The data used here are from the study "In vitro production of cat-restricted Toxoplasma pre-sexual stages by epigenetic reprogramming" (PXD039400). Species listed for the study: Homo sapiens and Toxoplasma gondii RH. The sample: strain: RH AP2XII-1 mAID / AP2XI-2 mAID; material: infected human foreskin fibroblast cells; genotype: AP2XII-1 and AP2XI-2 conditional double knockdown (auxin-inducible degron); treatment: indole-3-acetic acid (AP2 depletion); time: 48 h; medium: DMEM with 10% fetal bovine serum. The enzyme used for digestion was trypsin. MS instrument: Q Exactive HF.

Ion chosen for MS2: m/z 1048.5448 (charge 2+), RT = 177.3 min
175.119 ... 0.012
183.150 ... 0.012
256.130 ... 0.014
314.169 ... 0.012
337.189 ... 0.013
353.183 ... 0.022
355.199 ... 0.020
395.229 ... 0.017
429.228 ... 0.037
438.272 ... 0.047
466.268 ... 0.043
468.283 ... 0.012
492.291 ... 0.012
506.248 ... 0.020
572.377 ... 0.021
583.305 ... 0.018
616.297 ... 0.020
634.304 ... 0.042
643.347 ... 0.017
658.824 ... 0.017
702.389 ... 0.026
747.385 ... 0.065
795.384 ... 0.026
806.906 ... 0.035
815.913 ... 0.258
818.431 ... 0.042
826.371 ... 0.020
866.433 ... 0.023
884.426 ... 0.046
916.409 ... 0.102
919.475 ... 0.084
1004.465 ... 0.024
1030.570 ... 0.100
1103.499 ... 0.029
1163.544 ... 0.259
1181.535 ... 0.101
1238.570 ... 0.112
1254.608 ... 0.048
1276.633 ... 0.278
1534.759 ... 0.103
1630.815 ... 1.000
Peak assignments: 1630.815 is y(15)+ | 1276.633 is y(11)+ | 1163.544 is y(10)+ | 815.913 is y(15)++ | 1030.570 is b(11)-H2O+ | 919.475 is y(8)+ | 747.385 is y(6)+ | 438.272 is a(5)+ | 466.268 is b(5)+ | 634.304 is y(5)+ | 818.431 is y(7)+ | 806.906 is y(15)-H2O++ | 353.183 is b(4)+ | 616.297 is y(5)-H2O+ | 355.199 is internal LPGS | 506.248 is y(4)+ | 395.229 is internal PSPL | 256.130 is b(3)+ | 468.283 is internal PGSIL
Putative peptide: APSPLPGSILDETALQETEK
Confidence: secure, 99%
Other possibilities: none close
Modifications: none | Calculated mass: 2095.0685 Da | Precursor mass error: +3.1 ppm | Matched intensity: 74% | From protein: WD domain, G-beta repeat-containing protein (BN1205_010775, V4Z2X0) | Order not fixed by the main ion series: A1-S3, P6-I9, D11-E12, E17-K20